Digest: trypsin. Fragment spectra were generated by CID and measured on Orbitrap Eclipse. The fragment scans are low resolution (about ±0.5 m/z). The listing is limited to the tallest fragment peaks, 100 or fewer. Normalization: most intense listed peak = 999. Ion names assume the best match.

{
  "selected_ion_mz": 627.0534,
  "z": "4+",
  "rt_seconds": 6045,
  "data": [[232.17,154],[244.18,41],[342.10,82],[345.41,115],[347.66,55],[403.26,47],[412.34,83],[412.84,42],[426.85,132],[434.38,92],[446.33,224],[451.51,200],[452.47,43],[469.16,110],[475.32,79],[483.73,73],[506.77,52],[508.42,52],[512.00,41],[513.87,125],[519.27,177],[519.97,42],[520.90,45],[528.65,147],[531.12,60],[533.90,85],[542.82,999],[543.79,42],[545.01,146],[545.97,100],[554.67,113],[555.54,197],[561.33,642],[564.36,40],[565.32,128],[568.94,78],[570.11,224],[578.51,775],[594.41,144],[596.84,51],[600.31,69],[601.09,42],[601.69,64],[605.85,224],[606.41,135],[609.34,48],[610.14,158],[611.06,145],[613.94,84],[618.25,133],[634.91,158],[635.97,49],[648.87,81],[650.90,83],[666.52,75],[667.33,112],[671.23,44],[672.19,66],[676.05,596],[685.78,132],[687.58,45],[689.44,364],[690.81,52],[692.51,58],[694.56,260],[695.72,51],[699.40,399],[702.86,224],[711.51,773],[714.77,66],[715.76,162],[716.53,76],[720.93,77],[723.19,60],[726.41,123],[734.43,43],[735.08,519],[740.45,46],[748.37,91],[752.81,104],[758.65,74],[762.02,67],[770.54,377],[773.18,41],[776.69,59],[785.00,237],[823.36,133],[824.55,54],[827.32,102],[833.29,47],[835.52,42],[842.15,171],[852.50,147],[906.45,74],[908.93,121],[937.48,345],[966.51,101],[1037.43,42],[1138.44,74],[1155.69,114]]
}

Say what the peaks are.
mz,ion
232.17,y2 +GR
446.33,y4 +TI
561.33,y5 +D
689.44,y6 +Q
852.50,y7 +Y
426.85,y7(2+)
966.51,y8 +N
519.27,y9(2+) +A
676.05,y12(2+) +LEA
711.51,y13(2+) +A
785.00,y14(2+) +F
842.15,y15(2+) +N
906.45,y16(2+) +E
434.38,b1 +[TMTpro]-E
565.32,b2 +M
823.36,b4 +EE
937.48,b5 +N
542.82,b6(2+) +F
1155.69,b7 +A
578.51,b7(2+)
699.40,b9(2+) +LE
735.08,b10(2+) +A
770.54,b11(2+) +A
908.93,b13(2+) +NY
345.41,y3 or y6(2+)
824.55,b4 isotope

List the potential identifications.
[TMTpro]-EMEENFALEAANYQDTIGR
Probability correct: 99%